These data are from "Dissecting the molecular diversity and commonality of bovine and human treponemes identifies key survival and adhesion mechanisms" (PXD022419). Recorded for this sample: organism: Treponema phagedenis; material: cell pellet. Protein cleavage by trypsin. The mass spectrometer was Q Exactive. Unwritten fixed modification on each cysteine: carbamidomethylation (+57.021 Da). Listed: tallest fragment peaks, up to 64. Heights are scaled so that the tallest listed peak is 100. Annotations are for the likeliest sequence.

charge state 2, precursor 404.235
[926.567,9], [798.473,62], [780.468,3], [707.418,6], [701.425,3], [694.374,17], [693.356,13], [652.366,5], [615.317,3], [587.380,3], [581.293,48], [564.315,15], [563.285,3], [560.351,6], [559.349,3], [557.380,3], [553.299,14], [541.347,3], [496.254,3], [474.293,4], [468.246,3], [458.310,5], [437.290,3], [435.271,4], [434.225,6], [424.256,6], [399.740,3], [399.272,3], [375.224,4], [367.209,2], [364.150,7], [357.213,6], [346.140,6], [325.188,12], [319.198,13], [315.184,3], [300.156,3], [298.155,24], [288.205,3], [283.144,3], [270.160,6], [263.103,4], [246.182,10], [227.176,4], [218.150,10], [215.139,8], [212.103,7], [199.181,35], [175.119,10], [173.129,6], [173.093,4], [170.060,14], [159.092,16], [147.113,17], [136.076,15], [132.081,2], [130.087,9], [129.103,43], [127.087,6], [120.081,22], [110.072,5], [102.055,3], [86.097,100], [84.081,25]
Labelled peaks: imm. K-NH3 at 84.081; imm. L/I at 86.097; imm. F at 120.081; y1-H2O at 129.103; y1-NH3 at 130.087; y1 at 147.113; a2 at 199.181; y2 at 218.150; b2 at 227.176; y3 at 319.198; int FDT-H2O at 346.140; int FDT at 364.150; y4 at 434.225; y5-H2O at 563.285; y5 at 581.293; y6 at 694.374
ID: LIFDTAK (very high)
Modifications: none
Formula: C38H62N8O11
Share of listed intensity explained: 51%
Bond coverage: 6 of 6
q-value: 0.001
Stretches of unproven order: none